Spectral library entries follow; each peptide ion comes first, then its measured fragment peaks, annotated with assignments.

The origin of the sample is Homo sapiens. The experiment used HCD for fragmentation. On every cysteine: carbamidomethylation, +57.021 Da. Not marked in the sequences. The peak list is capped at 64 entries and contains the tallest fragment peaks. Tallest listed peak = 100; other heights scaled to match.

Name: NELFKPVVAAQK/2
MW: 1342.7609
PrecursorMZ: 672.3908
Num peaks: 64
120.081 35 imm(F)
129.103 63 y1-H2O
130.086 15 y1-NH3
134.993 7
136.076 6
147.113 26 y1
173.129 11
175.119 21
187.108 5
197.129 11 internal PV
201.124 16
216.098 28 a2
221.129 5
226.083 17 b2-H2O
233.165 60 internal LF-CO
240.135 6
244.069 5
244.093 82 b2
249.124 16
257.161 6 y2-H2O
258.146 19 y2-NH3
261.160 40 internal LF
275.172 7 y2
276.171 23 internal FK
296.197 10 internal PVV
310.176 17
329.183 5 a3
357.177 64 b3
362.207 18
417.245 19 y4
424.263 6
438.271 7 internal PVVAA
475.227 5
504.249 6 b4
508.262 6
516.314 6 y5
530.330 6
550.847 16 y10++
574.294 20
645.355 12
663.876 17 parent-NH3++
665.981 12
712.436 100 y7
720.885 5
770.243 5
774.399 21
775.412 6
788.389 32
840.531 29 y8
887.491 5
898.316 16
901.470 5
927.524 5 b8
970.568 5 y9-NH3
974.511 22
985.345 46
987.600 40 y9
998.566 5 b9
1002.452 12
1070.615 6
1084.410 37
1086.406 11
1100.689 14 y10
1116.551 14
Confidence in the match: 0.99